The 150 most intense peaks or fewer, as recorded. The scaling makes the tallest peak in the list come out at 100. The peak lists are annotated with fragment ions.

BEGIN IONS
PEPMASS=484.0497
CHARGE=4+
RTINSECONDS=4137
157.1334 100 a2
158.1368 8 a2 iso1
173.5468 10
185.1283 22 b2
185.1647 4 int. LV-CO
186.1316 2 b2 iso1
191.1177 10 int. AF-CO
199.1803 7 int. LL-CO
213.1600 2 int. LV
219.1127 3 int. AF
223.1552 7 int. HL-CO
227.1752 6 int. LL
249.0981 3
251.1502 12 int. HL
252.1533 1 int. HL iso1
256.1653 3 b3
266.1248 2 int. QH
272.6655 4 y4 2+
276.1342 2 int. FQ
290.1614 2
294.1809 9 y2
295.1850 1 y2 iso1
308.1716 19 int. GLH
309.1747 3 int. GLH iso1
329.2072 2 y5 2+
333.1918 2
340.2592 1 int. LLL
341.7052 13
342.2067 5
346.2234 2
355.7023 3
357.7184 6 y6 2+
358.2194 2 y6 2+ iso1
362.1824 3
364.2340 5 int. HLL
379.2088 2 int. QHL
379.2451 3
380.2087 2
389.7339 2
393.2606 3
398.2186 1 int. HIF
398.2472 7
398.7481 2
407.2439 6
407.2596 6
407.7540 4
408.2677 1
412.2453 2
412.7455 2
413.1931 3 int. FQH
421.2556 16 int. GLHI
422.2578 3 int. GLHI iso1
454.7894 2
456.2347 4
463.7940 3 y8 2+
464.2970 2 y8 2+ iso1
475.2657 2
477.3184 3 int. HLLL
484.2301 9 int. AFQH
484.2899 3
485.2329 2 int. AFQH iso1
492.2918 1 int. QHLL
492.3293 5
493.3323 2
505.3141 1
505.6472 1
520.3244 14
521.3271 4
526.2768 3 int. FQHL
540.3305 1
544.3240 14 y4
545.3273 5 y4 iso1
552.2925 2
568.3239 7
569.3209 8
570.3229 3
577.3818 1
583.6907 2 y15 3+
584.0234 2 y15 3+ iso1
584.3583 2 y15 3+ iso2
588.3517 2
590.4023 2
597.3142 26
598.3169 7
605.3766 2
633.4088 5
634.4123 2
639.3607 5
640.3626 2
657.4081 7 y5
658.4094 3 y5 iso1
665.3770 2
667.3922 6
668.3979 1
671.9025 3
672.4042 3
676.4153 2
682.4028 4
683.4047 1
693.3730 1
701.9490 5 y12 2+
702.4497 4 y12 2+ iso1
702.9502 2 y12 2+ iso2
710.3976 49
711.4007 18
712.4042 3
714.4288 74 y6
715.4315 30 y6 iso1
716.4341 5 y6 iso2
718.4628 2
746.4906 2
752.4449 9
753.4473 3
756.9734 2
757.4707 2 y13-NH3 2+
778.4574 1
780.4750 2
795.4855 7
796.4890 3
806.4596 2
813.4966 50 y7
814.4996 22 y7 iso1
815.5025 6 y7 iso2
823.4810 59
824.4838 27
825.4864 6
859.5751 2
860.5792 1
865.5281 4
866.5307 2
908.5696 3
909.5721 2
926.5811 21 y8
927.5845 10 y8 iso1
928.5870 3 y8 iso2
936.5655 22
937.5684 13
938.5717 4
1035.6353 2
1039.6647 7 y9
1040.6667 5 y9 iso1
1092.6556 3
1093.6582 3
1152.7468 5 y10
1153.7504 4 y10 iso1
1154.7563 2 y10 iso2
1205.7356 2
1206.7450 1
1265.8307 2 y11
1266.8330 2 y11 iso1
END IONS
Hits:
- AIAFQHLLLLVGLHIFK 99%
Modified residues: none | Calculated monoisotopic mass: 1932.1713 Da | Share of listed intensity explained: 55% | Bonds covered: 12 of 16 | Protein match: Myb-binding protein 1A (Mybbp1a, Q7TPV4) | Residues the ladder does not order: A1-I2, F4-Q5, H14-I15, F16-K17

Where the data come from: Sample: Mus musculus. Sample details: material: macrophage protein extract; treatment: LPS stimulation overnight; dose: 500 ng/ml LPS; extract: immunoprecipitation with biotinylated monoclonal antibody. The protease here was trypsin. The instrument in this experiment was Orbitrap Fusion Lumos; ions were fragmented by HCD.